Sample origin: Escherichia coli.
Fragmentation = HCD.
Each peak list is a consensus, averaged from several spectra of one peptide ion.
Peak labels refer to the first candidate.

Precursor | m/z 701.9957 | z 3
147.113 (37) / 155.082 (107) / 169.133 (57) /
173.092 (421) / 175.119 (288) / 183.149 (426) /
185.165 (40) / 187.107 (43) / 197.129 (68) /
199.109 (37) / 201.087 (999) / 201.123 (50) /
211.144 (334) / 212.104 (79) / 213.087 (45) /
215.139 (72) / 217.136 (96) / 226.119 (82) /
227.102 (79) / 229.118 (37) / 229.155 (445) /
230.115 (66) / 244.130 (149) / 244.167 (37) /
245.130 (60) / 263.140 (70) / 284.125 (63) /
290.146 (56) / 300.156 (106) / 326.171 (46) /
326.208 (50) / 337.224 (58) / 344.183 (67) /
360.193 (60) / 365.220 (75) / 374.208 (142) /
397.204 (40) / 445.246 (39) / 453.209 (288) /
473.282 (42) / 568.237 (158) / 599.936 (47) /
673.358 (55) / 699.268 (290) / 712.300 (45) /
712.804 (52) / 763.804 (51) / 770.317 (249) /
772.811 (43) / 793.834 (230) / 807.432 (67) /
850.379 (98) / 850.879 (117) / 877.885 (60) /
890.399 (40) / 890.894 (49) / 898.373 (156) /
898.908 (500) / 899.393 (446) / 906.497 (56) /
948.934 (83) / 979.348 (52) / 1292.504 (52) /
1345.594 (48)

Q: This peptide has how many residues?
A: Residues: 18.

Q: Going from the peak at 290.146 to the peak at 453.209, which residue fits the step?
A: Observed difference: 163.063. Matching residue: tyrosine (Y). Residue mass: 163.063.

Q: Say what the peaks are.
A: {"175.119": "y1", "290.146": "y2", "453.209": "y3", "568.237": "y4", "770.317": "y6", "898.373": "y7", "201.087": "b2", "300.156": "b3", "397.204": "b4", "673.358": "b6", "173.092": "a2", "326.171": "int. EVP", "374.208": "int. PLY", "473.282": "int. VPLY"}

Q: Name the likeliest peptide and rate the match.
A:
- AEVPLYTSMLTQAMDYDR, probability 99%